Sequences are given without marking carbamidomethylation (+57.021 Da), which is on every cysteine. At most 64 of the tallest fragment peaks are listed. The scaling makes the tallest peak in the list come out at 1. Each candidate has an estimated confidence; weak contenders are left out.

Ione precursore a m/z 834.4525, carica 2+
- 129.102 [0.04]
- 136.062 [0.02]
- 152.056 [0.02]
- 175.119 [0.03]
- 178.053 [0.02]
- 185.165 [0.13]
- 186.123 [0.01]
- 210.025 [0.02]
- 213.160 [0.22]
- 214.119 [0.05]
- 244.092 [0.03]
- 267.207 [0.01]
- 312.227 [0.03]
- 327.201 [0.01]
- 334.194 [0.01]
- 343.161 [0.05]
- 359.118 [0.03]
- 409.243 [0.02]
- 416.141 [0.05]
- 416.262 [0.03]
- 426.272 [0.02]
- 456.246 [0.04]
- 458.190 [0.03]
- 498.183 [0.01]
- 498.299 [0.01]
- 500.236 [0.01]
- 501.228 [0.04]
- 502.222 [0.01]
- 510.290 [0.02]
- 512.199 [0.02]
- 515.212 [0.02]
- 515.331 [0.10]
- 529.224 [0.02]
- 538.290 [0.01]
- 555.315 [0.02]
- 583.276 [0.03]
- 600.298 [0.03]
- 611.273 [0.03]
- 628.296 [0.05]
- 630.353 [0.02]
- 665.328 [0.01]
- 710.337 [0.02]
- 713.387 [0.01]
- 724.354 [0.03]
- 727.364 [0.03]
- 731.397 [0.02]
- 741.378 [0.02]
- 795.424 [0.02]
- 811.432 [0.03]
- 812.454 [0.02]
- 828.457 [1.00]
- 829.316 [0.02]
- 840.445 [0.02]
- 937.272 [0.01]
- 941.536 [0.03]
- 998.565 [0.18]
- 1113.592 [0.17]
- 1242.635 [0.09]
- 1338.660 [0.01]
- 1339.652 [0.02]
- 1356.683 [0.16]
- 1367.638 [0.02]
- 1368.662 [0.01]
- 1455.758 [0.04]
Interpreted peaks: {"y1": 175.12, "y3": 416.26, "y4": 515.33, "y5": 630.35, "y7": 828.46, "y8": 941.54, "y9": 998.57, "y10": 1113.59, "y11": 1242.64, "y12": 1356.68, "y13": 1455.76, "b2": 213.16, "b3": 312.23, "b4": 426.27, "b5": 555.32, "b7": 727.36, "b8": 840.45, "y4-17": 498.30, "y7-17": 811.43, "y12-18": 1338.66, "y12-17": 1339.65, "b4-17": 409.24, "b5-17": 538.29, "b7-17": 710.34, "a2": 185.17, "a8": 812.45, "int VN-28": 186.12, "int VN": 214.12, "int NE": 244.09, "int LVN": 327.20, "int VNE": 343.16, "int NED": 359.12, "int NEDG": 416.14, "int LVNE": 456.25, "int VNED": 458.19}
Proposed peptide: VLVNEDGIPTDVQLR
Confidence in the match: 0.99
Modified residues: none | Precursor mass error: +0.9 ppm | Cleavages seen: 11 of 14 | Precursor neutral mass: 1666.890 Da | Residues the ladder does not order: V1-L2, P9-T10, Q13-L14

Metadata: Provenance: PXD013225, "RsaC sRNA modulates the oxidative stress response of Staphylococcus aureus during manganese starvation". This one is from Staphylococcus aureus. Sample details: material: cytoplasmic proteins; method: label-free nanoLC-MS/MS. The peptides come from proteins digested with trypsin.